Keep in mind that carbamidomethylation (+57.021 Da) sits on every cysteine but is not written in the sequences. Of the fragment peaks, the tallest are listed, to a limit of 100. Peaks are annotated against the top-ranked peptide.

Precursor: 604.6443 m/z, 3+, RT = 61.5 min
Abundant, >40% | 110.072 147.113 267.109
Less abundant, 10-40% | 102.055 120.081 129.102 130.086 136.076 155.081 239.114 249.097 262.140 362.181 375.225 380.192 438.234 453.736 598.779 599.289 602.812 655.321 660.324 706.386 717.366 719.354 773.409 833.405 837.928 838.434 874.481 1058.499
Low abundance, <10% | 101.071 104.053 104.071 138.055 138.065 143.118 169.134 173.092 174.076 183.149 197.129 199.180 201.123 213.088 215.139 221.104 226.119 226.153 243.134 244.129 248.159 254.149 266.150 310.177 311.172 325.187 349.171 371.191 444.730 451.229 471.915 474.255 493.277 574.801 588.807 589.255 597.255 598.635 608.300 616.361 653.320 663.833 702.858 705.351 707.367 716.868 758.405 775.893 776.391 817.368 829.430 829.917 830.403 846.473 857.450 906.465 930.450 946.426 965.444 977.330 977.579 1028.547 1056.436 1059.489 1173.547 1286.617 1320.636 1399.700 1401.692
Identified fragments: 147.11 [y1]; 262.14 [y2]; 375.23 [y3]; 616.36 [y5]; 602.81 [y10 2+]; 660.32 [y11 2+]; 716.87 [y12 2+]; 773.41 [y13 2+]; 837.93 [y14 2+]; 267.11 [b2]; 380.19 [b3]; 493.28 [b4]; 608.30 [b5]; 598.78 [b10 2+]; 655.32 [b11 2+]; 719.35 [b12 2+]; 775.89 [b13 2+]; 833.41 [b14 2+]; 129.10 [y1-H2O]; 130.09 [y1-NH3]; 244.13 [y2-H2O]; 249.10 [b2-H2O]; 362.18 [b3-H2O]; 239.11 [a2]; 598.64 [precursor-H2O 3+]; 906.47 [precursor 2+]; 215.14 [EL-CO internal]; 243.13 [EL internal]; 101.07 [Imm-Q]; 102.06 [Imm-E]; 110.07 [Imm-H]; 717.37 [y12 2+ 13C]; 776.39 [b13 2+ 13C]; 838.43 [y14 2+ 13C]
Putative peptide: HELLN[Deamidated]STREDLQLDK
Confidence in the match: almost certain
PTMs: deamidation on N5
Chemical formula: C76H126N22O29
Neutral mass: 1810.911 Da
Stretches of unproven order: S6-D10

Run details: Organism of origin: Homo sapiens. Conditions of this sample: method: Q Exactive, LC-MS/MS. The proteins had been digested by trypsin. Precursor fragmentation: HCD.